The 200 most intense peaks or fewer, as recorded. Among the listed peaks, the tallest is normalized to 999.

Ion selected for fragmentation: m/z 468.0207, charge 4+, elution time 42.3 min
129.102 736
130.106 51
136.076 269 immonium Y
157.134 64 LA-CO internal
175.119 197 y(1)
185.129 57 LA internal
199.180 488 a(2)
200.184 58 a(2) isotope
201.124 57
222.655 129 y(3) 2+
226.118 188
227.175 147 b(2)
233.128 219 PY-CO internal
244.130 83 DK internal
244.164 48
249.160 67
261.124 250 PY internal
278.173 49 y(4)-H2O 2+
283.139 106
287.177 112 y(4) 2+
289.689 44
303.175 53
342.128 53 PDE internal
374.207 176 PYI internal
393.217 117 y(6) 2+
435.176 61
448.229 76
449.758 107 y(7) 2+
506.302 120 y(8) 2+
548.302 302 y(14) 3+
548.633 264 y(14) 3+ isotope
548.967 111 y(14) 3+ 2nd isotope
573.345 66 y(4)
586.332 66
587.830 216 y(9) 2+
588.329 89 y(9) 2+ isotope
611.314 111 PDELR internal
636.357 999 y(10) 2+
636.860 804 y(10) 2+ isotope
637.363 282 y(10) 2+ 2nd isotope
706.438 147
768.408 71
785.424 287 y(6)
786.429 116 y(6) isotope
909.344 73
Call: ILAGDKPYILPDELRR [99%]
Modified residues: none; Chemical formula: C85H141N23O24; Explained intensity: 77%; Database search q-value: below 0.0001; Protein's organism: Diaphorina citri; Precursor neutral mass: 1868.054 Da

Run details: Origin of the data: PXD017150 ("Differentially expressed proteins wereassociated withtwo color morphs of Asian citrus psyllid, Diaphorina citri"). Species sampled: Diaphorina citri. The study compares protein profiles of blue and non-blue (gray and yellow) color morphs of the Asian citrus psyllid, which differ in flight capacity and in how efficiently they transmit the Huanglongbing-associated bacterium. It also asks how infection with that bacterium changes the abundance of immunity-related proteins in each morph. The protease used was trypsin. What were the spectra measured on? Q Exactive.